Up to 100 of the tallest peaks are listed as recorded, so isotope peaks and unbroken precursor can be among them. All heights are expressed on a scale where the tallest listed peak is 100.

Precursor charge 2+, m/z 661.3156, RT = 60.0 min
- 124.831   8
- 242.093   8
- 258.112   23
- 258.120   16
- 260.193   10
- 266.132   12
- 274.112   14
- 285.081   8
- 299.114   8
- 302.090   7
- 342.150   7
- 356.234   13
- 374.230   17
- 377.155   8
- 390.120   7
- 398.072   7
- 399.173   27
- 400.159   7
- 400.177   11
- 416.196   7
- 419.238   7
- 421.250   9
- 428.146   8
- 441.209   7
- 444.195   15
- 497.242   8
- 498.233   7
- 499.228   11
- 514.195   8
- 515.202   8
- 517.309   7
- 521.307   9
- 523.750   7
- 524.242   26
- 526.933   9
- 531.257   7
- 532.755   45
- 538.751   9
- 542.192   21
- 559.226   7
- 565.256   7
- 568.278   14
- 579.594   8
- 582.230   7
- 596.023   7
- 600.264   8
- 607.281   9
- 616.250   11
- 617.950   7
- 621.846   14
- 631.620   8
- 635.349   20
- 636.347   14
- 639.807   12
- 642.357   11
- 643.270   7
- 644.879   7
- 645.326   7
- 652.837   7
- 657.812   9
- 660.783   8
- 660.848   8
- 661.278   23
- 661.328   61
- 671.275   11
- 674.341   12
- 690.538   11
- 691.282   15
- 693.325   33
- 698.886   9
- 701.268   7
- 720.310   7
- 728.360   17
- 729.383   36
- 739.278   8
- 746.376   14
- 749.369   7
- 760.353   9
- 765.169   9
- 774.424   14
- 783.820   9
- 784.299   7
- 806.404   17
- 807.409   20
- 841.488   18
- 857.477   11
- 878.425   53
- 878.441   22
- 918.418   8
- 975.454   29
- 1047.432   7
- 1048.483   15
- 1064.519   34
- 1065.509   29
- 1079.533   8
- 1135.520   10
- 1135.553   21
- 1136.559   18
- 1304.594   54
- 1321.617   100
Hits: {"WAWDQNFNIK": 0.99}
Calculated mass: 1320.6251 Da
Precursor error: -6.4 ppm
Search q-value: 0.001
Termini: one end was not made by the enzyme
Stretches of unproven order: F7-N8, I9-K10
Assigned peaks: 260.193: y2, 521.307: y4, 635.349: y5, 878.441: y7, 1064.519: y8, 532.755: y8^2+, 1135.553: y9, 568.278: y9^2+, 258.120: b2, 444.195: b3, 559.226: b4, 746.376: y6-NH3, 523.750: y8-H2O^2+, 524.242: y8-NH3^2+, 784.299: b6-NH3, 636.347: y5 isotope, 1136.559: y9 isotope

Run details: The peptides come from proteins digested with trypsin.